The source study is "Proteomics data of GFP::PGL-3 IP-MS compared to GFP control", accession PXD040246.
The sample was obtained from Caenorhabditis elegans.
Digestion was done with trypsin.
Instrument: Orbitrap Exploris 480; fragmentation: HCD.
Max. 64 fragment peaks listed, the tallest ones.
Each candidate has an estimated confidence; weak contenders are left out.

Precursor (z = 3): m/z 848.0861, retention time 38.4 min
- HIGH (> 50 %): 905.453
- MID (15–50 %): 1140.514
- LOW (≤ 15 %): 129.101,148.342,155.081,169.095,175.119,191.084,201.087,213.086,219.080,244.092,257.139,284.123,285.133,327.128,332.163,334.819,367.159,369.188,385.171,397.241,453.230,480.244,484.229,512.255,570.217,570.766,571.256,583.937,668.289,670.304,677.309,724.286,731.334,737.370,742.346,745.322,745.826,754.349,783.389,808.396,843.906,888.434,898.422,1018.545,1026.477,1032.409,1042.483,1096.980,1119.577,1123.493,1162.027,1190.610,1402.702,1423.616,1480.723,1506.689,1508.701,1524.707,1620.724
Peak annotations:
internal PA: 169.095
y1+: 175.119
internal AE: 201.087
internal PD: 213.086
internal DQ: 244.092
a2+: 257.139
internal PDA: 284.123
b2+: 285.133
internal NPD: 327.128
y6++: 369.188
internal PDAT: 385.171
y8++: 453.230
b4+: 484.229
y4+: 512.255
b9++: 570.766
b11-NH3++: 668.289
b5+: 670.304
y6+: 737.370
b6+: 783.389
y7+: 808.396
y8-NH3+: 888.434
b7+: 898.422
y8+: 905.453
y9+: 1018.545
b8+: 1026.477
y10+: 1119.577
b9-NH3+: 1123.493
b9+: 1140.514
y11+: 1190.610
y13+: 1402.702
b12+: 1423.616
b13-H2O+: 1506.689
b13+: 1524.707
b14-NH3+: 1620.724
Putative peptide: HFAQWIDQNPDATIPAPQHAER (confidence 90%)
Mods: none | Molecular formula: C113H164N34O34 | Calculated mass: 2541.2149 Da | Error: +8.5 ppm | Matched intensity: 74% | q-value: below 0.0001 | Source protein: UAE_UbL domain-containing protein (CELE_Y71F9AL.12, A0A4V0IJP4) | Position in protein: 225-246 | Protein's organism: Caenorhabditis elegans | Neutral mass: 2541.236 Da | Stretches of unproven order: H1-F2, A3-Q4, P10-D11, P17-Q18, H19-E21